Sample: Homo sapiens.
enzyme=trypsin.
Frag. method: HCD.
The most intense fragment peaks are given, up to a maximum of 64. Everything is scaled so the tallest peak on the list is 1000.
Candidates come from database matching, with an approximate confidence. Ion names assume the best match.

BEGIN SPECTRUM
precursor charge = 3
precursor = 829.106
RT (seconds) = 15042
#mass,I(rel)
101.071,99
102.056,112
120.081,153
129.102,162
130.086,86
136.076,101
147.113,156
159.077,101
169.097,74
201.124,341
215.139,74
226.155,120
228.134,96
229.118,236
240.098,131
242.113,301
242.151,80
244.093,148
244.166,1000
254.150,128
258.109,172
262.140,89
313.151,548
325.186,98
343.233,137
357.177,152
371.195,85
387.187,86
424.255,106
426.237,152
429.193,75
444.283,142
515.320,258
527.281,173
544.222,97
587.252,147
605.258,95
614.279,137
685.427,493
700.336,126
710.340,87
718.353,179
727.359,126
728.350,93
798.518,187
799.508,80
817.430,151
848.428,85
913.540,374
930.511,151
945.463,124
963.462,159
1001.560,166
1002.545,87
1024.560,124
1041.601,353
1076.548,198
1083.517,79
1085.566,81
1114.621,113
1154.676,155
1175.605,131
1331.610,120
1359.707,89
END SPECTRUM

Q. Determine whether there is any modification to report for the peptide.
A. Modifications to report: none.

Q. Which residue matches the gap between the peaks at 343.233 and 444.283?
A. The step is 101.050; threonine (T) has residue mass 101.048 and matches it.

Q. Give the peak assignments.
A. [(244.166, "y2"), (685.427, "y7"), (913.540, "y9"), (1041.601, "y10"), (201.124, "int(SL)"), (515.320, "y5"), (229.118, "int(LD)"), (798.518, "y8"), (718.353, "b7"), (258.109, "int(EQ)"), (129.102, "y1-H2O"), (147.113, "y1"), (1154.676, "y11"), (357.177, "int(LQD)"), (244.093, "int(QD)"), (587.252, "b6-H2O"), (444.283, "y4"), (343.233, "y3"), (240.098, "int(EQ-H2O)"), (254.150, "b3-H2O"), (700.336, "b7-H2O"), (1024.560, "y10-NH3"), (945.463, "b10"), (1331.610, "b13"), (226.155, "y2-H2O"), (102.056, "imm E"), (159.077, "b2"), (101.071, "imm Q"), (228.134, "int(LGG)"), (605.258, "b6"), (130.086, "y1-NH3"), (387.187, "b4"), (371.195, "int(LEQ)"), (242.151, "int(LQ)")]

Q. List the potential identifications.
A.
- ASLDSMLGGLEQELQDLGIATVPK [secure, 99%]